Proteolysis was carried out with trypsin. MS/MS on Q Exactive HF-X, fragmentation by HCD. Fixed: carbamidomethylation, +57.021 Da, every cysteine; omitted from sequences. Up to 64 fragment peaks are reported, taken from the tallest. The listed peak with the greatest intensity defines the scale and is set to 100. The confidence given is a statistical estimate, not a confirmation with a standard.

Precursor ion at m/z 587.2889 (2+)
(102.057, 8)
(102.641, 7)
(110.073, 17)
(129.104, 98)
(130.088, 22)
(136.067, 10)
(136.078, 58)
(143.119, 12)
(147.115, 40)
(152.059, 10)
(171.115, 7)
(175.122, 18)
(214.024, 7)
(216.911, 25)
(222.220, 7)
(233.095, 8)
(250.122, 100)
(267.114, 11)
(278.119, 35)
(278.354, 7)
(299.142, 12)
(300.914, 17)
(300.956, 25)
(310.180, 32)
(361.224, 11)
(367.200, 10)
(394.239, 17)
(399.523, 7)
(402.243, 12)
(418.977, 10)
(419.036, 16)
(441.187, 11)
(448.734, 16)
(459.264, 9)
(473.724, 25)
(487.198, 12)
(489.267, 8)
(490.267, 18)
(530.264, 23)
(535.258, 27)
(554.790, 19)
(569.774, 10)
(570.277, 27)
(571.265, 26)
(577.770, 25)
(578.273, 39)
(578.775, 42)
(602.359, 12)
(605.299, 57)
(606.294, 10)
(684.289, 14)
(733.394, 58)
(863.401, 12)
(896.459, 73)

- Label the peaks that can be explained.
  {"175.122": "y1 +R", "361.224": "y3 +SV", "490.267": "y4 +E", "605.299": "y5 +D", "733.394": "y6 +K", "367.200": "y6^2", "896.459": "y7 +Y", "448.734": "y7^2", "530.264": "y8^2 +Y", "278.119": "b2 +NY", "441.187": "b3 +Y", "250.122": "a2", "578.273": "parent-H2O^2", "578.775": "parent-NH3^2", "102.057": "imm. E", "136.078": "imm. Y"}

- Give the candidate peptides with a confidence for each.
  #1 NYYKDESVR - 99%

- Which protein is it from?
  Y-family DNA polymerase (MX635_04800, A0AAW8RBV3, Carnobacterium divergens), residues 344 to 352; it is shared, with other genes numbering 1.

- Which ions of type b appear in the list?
  b2 and b3.